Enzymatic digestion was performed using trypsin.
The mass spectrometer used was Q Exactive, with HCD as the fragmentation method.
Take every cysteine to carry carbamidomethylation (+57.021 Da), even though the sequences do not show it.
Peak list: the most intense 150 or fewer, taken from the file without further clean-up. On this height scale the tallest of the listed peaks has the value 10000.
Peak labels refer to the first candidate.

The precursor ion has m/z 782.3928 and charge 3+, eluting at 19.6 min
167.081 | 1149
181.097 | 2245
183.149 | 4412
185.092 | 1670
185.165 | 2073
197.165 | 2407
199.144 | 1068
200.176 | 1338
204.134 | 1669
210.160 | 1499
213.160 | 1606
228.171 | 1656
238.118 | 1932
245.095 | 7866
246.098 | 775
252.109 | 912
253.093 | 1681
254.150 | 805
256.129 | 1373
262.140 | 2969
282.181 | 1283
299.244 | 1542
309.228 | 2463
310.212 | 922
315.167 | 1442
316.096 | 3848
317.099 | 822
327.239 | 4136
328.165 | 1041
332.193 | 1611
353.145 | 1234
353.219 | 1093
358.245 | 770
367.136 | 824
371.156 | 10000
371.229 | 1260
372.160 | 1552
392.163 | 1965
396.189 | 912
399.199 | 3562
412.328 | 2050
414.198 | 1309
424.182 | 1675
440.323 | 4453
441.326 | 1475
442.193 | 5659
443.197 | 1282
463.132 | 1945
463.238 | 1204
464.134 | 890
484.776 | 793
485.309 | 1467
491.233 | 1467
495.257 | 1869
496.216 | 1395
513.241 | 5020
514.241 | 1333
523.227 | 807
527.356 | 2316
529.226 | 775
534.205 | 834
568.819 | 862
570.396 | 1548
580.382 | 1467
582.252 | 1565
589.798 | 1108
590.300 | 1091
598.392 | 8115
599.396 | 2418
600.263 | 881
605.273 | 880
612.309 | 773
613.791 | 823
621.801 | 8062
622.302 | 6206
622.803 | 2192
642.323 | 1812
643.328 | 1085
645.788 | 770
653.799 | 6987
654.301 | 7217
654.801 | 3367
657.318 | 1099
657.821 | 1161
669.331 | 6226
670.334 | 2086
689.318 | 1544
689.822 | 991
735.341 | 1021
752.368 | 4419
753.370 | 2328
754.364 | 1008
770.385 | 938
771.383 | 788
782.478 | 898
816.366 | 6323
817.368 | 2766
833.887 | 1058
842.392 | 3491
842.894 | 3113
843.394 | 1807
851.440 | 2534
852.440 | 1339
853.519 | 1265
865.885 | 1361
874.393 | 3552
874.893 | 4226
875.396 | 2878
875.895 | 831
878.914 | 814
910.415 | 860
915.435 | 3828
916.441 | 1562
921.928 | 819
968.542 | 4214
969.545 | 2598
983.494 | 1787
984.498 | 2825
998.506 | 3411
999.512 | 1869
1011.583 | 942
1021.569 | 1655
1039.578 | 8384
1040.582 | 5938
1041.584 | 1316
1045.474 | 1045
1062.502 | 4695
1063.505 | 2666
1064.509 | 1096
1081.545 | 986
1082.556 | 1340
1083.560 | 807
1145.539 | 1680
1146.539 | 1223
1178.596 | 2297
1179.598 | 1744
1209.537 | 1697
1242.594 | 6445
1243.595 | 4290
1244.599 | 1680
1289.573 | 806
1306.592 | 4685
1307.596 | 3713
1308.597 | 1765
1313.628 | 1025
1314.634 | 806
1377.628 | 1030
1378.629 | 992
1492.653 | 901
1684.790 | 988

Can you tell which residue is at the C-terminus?
Lysine, symbol K.

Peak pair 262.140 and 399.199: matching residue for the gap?
Between the peaks lies a gap of 137.059, matching histidine (H), for which the residue mass is 137.059.

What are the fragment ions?
262.140,y2 +DK
399.199,y3 +H
513.241,y4 +N
612.309,y5 +V
669.331,y6 +G
816.366,y7 +M(+15.99)
915.435,y8 +V
1062.502,y9 +F
1209.537,y10 +M(+15.99)
605.273,y10++
1306.592,y11 +P
653.799,y11++
1377.628,y12 +A
689.318,y12++
1492.653,y13 +D
874.393,y16++ +PSA
228.171,b2 +KV
327.239,b3 +V
440.323,b4 +I
527.356,b5 +S
598.392,b6 +A
853.519,b9 +PSA
968.542,b10 +D
484.776,b10++
1039.578,b11 +A
568.819,b12++ +P
496.216,y4-NH3
752.368,y7-CH4SO
851.440,y8-CH4SO
998.506,y9-CH4SO
1045.474,y9-NH3
1145.539,y10-CH4SO
1242.594,y11-CH4SO
1289.573,y11-NH3
621.801,y11-CH4SO++
1313.628,y12-CH4SO
657.318,y12-CH4SO++
842.392,y16-CH4SO++
865.885,y16-NH3++
210.160,b2-H2O
309.228,b3-H2O
310.212,b3-NH3
580.382,b6-H2O
1021.569,b11-H2O
200.176,a2
299.244,a3
412.328,a4
570.396,a6
1011.583,a11
167.081,internal-PS-H2O
185.092,internal-PS
185.165,internal-VI-CO
199.144,internal-VV
213.160,internal-VI
238.118,internal-SAP-H2O
245.095,internal-PM(+15.99)
252.109,internal-NH
253.093,internal-HD
256.129,internal-SAP
367.136,internal-NHD
371.156,internal-PSAD
371.229,internal-VISA
392.163,internal-PM(+15.99)F
442.193,internal-PSADA
491.233,internal-PM(+15.99)FV
246.098,internal-PM(+15.99) iso1
372.160,internal-PSAD iso1
441.326,b4 iso1
443.197,internal-PSADA iso1
514.241,y4 iso1
599.396,b6 iso1
622.302,y11-CH4SO++ iso1
622.803,y11-CH4SO++ iso2
654.301,y11++ iso1
654.801,y11++ iso2
657.821,y12-CH4SO++ iso1
670.334,y6 iso1
689.822,y12++ iso1
753.370,y7-CH4SO iso1
817.368,y7 iso1
842.894,y16-CH4SO++ iso1
843.394,y16-CH4SO++ iso2
852.440,y8-CH4SO iso1
874.893,y16++ iso1
875.396,y16++ iso2
875.895,y16++ iso3
916.441,y8 iso1
969.545,b10 iso1
999.512,y9-CH4SO iso1
1040.582,b11 iso1
1041.584,b11 iso2
1063.505,y9 iso1
1064.509,y9 iso2
1146.539,y10-CH4SO iso1
1243.595,y11-CH4SO iso1
1244.599,y11-CH4SO iso2
1307.596,y11 iso1
1308.597,y11 iso2
1314.634,y12-CH4SO iso1
1378.629,y12 iso1

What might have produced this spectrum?
#1 KVVISAPSADAPM(+15.99)FVM(+15.99)GVNHDK - 0.99
Probably co-isolated: EGM(+15.99)M(+15.99)VNVQFYQGK/2 at m/z 781.85, with y2 204.134, y3 332.193, y4 495.257, y5 642.323, y6 770.385, y8 983.494, y9 1082.556